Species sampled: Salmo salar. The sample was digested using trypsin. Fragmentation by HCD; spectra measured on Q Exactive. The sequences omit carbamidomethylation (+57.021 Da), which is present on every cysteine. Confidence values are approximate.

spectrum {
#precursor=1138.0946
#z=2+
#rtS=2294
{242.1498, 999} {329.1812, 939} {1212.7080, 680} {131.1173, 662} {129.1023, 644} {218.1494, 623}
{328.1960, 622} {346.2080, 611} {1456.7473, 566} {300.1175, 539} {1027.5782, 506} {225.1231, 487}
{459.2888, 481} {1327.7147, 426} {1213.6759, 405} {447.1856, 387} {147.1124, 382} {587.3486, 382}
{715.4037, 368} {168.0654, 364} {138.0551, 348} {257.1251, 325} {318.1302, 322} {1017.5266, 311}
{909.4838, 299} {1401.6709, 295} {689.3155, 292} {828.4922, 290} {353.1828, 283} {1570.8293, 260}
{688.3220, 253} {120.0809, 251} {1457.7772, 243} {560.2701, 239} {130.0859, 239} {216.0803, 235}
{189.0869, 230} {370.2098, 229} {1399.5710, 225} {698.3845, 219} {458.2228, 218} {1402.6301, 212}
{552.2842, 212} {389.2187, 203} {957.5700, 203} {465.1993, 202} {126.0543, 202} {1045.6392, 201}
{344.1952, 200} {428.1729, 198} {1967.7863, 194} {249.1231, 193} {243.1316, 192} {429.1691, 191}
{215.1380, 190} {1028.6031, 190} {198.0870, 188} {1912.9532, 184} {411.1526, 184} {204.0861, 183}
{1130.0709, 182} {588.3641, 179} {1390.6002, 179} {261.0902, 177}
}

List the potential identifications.
#1 IQSETFLEDGKAQLQQIQAK 99%

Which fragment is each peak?
m/z 147.1124: y1
m/z 218.1494: y2
m/z 346.2080: y3
m/z 459.2888: y4
m/z 587.3486: y5
m/z 715.4037: y6
m/z 828.4922: y7
m/z 1027.5782: y9
m/z 1212.7080: y11
m/z 1327.7147: y12
m/z 909.4838: y16++
m/z 1017.5266: y18++
m/z 242.1498: b2
m/z 329.1812: b3
m/z 458.2228: b4
m/z 129.1023: y1-H2O
m/z 130.0859: y1-NH3
m/z 328.1960: y3-H2O
m/z 698.3845: y6-NH3
m/z 225.1231: b2-NH3
m/z 688.3220: b6-H2O
m/z 689.3155: b6-NH3
m/z 1912.9532: b17-NH3
m/z 215.1380: LE-CO internal
m/z 243.1316: LE internal
m/z 249.1231: TF internal
m/z 257.1251: QQ internal
m/z 300.1175: SET-H2O internal
m/z 318.1302: SET internal
m/z 370.2098: QLQ internal
m/z 465.1993: SETF internal
m/z 120.0809: imm F

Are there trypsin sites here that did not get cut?
1, after K11.

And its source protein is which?
Type-4 ice-structuring protein (AFP4, B5X6Y1), residues 51 to 70.

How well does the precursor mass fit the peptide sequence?
The expected m/z is 1138.1001, making the error -4.8 ppm.